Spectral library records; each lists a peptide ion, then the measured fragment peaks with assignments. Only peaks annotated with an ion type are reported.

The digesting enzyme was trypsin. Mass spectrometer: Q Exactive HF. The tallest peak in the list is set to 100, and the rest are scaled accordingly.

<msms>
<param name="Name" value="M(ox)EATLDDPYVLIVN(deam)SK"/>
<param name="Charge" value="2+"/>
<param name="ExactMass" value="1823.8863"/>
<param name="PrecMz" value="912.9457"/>
<moz>147.112 185.164 197.128 201.123 213.086 213.159 215.138 229.117 234.144 259.073 277.084 284.123 348.121 349.169 431.157 448.237 674.410 1033.593 1263.643 1376.735 1477.771</moz>
<I>46 29 43 72 22 11 74 25 11 24 100 27 85 11 27 44 12 83 67 24 13</I>
<annotation>"y1" "int VL-CO" "int TL-H2O" "int LD-CO" "b2-CH4SO" "int VL" "int TL" "int LD" "y2" "b2-H2O" "b2" "b3-CH4SO" "b3" "y3" "b4-H2O" "y4" "y6" "y9" "y11" "y12" "y13"</annotation>
</msms>
P(correct): 99%